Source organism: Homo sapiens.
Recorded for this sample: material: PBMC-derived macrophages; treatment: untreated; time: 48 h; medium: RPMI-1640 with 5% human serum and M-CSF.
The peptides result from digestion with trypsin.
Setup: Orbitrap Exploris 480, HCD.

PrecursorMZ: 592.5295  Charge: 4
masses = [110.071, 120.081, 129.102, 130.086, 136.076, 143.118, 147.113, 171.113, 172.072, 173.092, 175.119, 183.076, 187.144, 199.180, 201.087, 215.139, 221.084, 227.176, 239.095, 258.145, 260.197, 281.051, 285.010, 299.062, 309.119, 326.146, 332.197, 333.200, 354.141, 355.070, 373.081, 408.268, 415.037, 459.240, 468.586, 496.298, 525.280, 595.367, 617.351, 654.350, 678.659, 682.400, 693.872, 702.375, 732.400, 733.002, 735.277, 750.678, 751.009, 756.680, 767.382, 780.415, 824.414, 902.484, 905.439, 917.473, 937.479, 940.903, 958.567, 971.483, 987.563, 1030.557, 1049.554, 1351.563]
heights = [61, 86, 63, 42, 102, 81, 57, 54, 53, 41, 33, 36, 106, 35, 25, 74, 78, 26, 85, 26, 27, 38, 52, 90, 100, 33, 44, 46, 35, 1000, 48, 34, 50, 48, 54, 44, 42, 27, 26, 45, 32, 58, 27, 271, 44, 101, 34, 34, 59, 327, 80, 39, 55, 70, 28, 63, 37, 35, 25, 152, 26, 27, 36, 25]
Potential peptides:
1) VAM(+31.99)SHFEPNEYIHYDLLEK (prob. 85%)
Modifications: dioxidation on M3
Molecular formula: C107H155N25O34S
Bonds covered: 10 of 18
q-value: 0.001
From protein: Aconitate hydratase, mitochondrial (ACO2, Q99798)
Protein positions: 32-50
Organism: Homo sapiens
Measured neutral mass: 2366.089 Da
Residues whose order the peaks leave open: S4-H5, F6-E7, P8-Y11, D15-E18
Fragment assignments: 756.68: y18+++, 136.08: Imm-Y, 733.00: y17+++, 120.08: Imm-F, 143.12: a2+, 767.38: y12++, 917.47: y7+, 129.10: y1-H2O+, 110.07: Imm-H, 147.11: y1+, 171.11: b2+, 459.24: y7++, 130.09: y1-NH3+, 780.42: y6+, 678.66: y16+++, 905.44: y14++, 1030.56: y8+, 617.35: y5+, 258.15: y2-H2O+